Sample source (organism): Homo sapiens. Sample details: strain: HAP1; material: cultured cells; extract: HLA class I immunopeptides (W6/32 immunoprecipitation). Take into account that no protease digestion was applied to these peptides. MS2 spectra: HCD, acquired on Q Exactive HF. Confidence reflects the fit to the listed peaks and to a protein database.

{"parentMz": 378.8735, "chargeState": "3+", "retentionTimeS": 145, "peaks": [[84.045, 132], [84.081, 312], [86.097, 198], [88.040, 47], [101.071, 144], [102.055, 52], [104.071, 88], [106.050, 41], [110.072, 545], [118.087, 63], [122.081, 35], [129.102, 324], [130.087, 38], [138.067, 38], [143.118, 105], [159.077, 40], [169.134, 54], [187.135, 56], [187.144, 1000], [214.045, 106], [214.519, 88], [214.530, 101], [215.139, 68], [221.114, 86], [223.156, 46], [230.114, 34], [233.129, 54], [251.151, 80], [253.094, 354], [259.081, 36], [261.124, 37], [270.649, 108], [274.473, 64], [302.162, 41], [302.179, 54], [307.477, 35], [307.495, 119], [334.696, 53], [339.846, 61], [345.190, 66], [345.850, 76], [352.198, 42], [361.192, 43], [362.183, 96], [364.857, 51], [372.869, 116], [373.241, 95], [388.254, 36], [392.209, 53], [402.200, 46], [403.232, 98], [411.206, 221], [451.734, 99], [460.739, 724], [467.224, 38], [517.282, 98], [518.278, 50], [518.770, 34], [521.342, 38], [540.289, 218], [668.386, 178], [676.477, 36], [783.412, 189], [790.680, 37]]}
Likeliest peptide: TLHDKHREV
Match confidence: confident, 99%
Other candidates: none close
Chemical formula: C48H79N17O15; Calculated mass: 1133.5942 Da; Mass error: +4.0 ppm; Explained intensity: 66%; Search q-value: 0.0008; Precursor neutral mass: 1133.599 Da; Residues the ladder does not order: R7-E8
Identified fragments:
118.087: y1
403.232: y3
540.289: y4
270.649: y4 2+
668.386: y5
334.696: y5 2+
783.412: y6
392.209: y6 2+
460.739: y7 2+
307.495: y7 3+
517.282: y8 2+
345.190: y8 3+
215.139: b2
352.198: b3
467.224: b4
451.734: y7-H2O 2+
187.144: a2
372.869: precursor-H2O 3+
223.156: int. LH-CO
251.151: int. LH
253.094: int. HD
84.045: Imm-E-H2O
84.081: Imm-K-NH3
86.097: Imm-L/I
88.040: Imm-D
102.055: Imm-E
110.072: Imm-H